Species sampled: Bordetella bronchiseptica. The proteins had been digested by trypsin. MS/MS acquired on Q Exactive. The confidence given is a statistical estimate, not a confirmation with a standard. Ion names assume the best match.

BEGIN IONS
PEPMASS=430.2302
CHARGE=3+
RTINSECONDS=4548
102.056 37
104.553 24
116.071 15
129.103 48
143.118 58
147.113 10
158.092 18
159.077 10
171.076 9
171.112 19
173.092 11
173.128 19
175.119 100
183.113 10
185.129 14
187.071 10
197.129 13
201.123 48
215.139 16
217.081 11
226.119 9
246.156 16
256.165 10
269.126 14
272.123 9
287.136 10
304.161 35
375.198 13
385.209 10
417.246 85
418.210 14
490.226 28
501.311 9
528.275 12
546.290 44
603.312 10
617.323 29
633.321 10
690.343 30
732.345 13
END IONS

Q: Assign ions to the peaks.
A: 175.119 y1 | 304.161 y2 | 417.246 y3 | 546.290 y4 | 617.323 y5 | 732.345 y6 | 158.092 y1-NH3 | 287.136 y2-NH3 | 528.275 y4-H2O | 102.056 imm(E)

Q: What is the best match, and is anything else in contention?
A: VKDLTDAELER - near certain, 98%

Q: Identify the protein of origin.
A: Small ribosomal subunit protein uS13 (rpsM, Q7WRA0), residues 45 to 55.